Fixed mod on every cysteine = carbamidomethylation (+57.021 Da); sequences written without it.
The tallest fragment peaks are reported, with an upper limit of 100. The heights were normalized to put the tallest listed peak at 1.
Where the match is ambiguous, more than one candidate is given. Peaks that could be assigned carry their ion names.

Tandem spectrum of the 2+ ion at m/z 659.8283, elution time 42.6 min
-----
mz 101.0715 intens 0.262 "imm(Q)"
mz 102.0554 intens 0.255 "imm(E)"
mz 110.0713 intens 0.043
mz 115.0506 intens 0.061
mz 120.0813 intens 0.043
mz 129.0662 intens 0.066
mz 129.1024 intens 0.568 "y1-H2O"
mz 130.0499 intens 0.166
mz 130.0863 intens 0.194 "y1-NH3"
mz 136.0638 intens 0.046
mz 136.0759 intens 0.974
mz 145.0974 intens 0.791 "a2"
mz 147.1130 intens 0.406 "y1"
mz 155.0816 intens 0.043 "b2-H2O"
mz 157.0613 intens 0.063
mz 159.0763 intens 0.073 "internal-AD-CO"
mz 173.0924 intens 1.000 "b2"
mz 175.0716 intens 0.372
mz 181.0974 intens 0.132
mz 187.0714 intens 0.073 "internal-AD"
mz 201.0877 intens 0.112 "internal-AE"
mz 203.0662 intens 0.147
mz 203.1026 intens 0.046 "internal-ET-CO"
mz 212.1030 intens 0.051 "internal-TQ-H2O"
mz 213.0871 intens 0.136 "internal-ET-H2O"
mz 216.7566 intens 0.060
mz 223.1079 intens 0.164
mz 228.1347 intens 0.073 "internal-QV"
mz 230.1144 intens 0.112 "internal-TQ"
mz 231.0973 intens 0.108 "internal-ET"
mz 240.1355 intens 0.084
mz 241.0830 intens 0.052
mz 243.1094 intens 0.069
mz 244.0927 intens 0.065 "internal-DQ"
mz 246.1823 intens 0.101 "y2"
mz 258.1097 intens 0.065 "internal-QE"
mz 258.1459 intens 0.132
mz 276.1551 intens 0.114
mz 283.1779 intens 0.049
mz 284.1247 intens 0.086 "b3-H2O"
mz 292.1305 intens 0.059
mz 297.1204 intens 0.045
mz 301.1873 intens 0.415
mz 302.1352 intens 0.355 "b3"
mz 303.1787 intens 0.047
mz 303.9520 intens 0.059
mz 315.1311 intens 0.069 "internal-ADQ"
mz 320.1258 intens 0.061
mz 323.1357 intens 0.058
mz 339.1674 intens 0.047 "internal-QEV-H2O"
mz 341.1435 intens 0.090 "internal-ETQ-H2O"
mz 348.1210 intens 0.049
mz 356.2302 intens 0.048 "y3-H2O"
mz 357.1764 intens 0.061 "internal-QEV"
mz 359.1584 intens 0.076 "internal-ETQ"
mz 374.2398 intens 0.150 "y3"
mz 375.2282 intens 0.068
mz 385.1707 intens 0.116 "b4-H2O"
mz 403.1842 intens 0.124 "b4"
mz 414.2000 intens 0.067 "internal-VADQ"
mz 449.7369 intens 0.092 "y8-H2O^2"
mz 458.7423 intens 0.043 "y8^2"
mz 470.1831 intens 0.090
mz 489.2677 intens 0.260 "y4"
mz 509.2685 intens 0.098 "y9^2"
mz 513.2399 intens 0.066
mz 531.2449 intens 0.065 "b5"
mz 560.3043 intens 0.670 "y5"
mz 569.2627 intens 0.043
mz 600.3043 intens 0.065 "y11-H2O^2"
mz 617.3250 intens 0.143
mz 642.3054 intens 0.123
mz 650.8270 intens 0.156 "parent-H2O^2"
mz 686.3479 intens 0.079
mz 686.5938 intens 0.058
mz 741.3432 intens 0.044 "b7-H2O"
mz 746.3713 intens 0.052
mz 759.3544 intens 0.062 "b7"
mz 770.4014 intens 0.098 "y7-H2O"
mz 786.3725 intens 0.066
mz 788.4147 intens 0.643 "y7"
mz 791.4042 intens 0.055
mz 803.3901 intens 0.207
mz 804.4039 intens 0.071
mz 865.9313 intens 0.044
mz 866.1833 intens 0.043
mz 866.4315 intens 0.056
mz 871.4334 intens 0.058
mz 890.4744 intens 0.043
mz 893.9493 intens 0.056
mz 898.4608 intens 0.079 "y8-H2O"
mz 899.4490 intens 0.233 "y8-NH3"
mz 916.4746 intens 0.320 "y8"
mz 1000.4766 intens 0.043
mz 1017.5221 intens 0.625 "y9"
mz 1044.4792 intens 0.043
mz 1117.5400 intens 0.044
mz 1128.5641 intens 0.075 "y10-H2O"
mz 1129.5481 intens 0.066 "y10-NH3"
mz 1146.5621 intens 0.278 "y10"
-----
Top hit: TAETQEVADQVK, secure, 99%
PTMs: none
Mass error: +0.6 ppm
Share of listed intensity explained: 65%
Bonds covered: 9 of 11
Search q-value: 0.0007
Source protein: Cystatin-B (Cstb, Q62426)
Precursor neutral mass: 1317.642 Da
Order not fixed by the main ion series: T1-A2, E6-V7

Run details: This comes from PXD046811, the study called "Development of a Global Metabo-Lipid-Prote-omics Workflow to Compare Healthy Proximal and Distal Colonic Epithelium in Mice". Species sampled: Mus musculus. Experimental condition: genotype: wild type; health: healthy. Cleavage enzyme: trypsin. Precursors were fragmented using HCD; instrument: Q Exactive HF-X.